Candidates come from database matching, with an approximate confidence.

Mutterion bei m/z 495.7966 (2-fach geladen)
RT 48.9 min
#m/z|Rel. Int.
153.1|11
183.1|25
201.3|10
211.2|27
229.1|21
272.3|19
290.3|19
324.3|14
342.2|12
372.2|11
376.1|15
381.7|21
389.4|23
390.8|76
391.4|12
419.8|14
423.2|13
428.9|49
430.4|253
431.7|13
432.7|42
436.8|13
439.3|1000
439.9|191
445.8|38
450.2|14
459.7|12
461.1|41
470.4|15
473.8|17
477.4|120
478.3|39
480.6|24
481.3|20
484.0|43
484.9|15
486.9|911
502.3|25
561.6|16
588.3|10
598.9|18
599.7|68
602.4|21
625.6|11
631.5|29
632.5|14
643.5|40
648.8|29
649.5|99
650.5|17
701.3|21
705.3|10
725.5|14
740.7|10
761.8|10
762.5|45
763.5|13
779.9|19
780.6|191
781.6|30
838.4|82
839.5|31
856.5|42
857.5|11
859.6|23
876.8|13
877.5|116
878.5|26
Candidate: IPMFIVHK(+6.02)
Certainty: 99%
Modified residues: a heavy SILAC label on K8; Chemical formula: C42[13C]6H77N11O9S; Precursor error: -4.2 ppm; Cleavages seen: 6 of 7; Protein: Prolyl endopeptidase (Prep, Q9QUR6); Protein positions: 450-457; Species: Mus musculus
Ion assignments:
y5	649.5
y6	780.6
y6^2	390.8
y7	877.5
y7^2	439.3
b2	211.2
b5	602.4
b6	701.3
b7	838.4
y5-18	631.5
y6-18	762.5
a2	183.1
p-18^2	486.9
y5-18 isotope	632.5
y5 isotope	650.5
y6-18 isotope	763.5
y6 isotope	781.6
b7 isotope	839.5
y7 isotope	878.5

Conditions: Material from Mus musculus was analysed. Sample details: strain: TtT/GF; material: cultured cells; silac mix: vehicle (light) and TGFβ (heavy); fraction: fraction 23. Protease used: trypsin. MS used: LTQ Orbitrap. Low-resolution MS/MS; allow 0.5 m/z on fragment masses.